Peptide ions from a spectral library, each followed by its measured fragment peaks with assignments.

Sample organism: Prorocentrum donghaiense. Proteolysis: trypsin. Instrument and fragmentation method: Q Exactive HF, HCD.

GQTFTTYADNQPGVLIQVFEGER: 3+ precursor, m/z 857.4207
1343.731[728] y12
1246.677[181] y11
1227.519[76] b11
1214.596[77]
1210.499[100] b11-NH3
1189.653[113] y10
1090.586[732] y9
1074.575[83]
977.502[854] y8
925.544[126]
864.419[1000] y7
847.394[202] y7-NH3
846.401[115] y7-H2O
826.478[233]
781.344[88] b7-H2O
736.360[693] y6
727.405[235]
637.293[908] y5
618.282[98] b6-H2O
614.325[555]
592.233[113]
490.225[286] y4
480.317[82] internal PGVLI
429.173[91] internal ADNQ
416.194[137] b4-H2O
389.183[77]
388.195[81]
371.171[85]
367.233[252] internal PGVL
361.181[596] y3
348.191[83]
339.238[122]
332.159[93]
318.138[78]
304.390[77]
287.134[346] b3
269.124[255] b3-H2O
265.118[74] internal TY
254.149[493] internal PGV
249.122[119] internal TF
247.143[181] internal VF
243.109[136] internal NQ
242.149[189] internal IQ
232.140[91]
230.076[92] internal DN
228.134[73] internal QV
227.176[71] internal LI
226.154[291]
226.082[73]
221.128[100] internal TF-CO
219.149[114] internal VF-CO
200.139[90] internal QV-CO
199.180[187] internal LI-CO
186.087[491] b2
175.119[388] y1
169.061[237] b2-NH3
158.092[90] a2
155.081[486] internal PG
147.112[79]
136.075[244] immonium Y
129.102[91]
129.066[94]
120.081[314] immonium F
101.071[252] immonium Q
Match confidence: very strong

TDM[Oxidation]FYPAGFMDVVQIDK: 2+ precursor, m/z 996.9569
1482.728[96] y13
1319.664[1000] y12
1222.610[94] y11
1173.563[101]
1151.578[184] y10
1097.493[166]
1058.529[81]
1011.458[82]
947.491[120] y8
946.471[85]
945.450[178]
817.386[200]
816.439[88] y7
718.315[163]
701.422[150] y6
674.246[98] b5
646.251[167] a5
629.227[94]
619.251[266] internal PAGFMD
610.245[170] b5-CH4SO
602.349[222] y5
601.239[166]
582.255[98]
573.252[108]
511.184[364] b4
503.284[179] y4
493.168[103] b4-H2O
486.256[84] y4-NH3
483.190[281] a4
482.157[189]
465.181[89]
458.173[149] internal M[Oxidation]FY
438.131[135]
410.138[89] internal DM[Oxidation]F
375.224[117] y3
373.187[107] internal PAGF
364.115[950] b3
346.106[91] b3-H2O
295.110[219] internal M[Oxidation]F
267.116[265] internal M[Oxidation]F-CO
263.069[236] internal DM[Oxidation]
262.140[155] y2
243.136[79]
235.108[83]
229.118[130] internal ID
228.134[126] internal VQ
226.118[160] internal PAG
217.082[89] b2
215.139[90]
207.112[132]
201.123[110] internal ID-CO
197.129[80]
185.165[79]
175.119[186]
169.097[88] internal PA
159.091[121]
155.081[90]
147.113[194] y1
136.075[542] immonium Y
130.086[116] y1-NH3
129.102[248] y1-H2O
120.081[385] immonium F
110.071[103]
101.071[94] immonium Q
Match confidence: very strong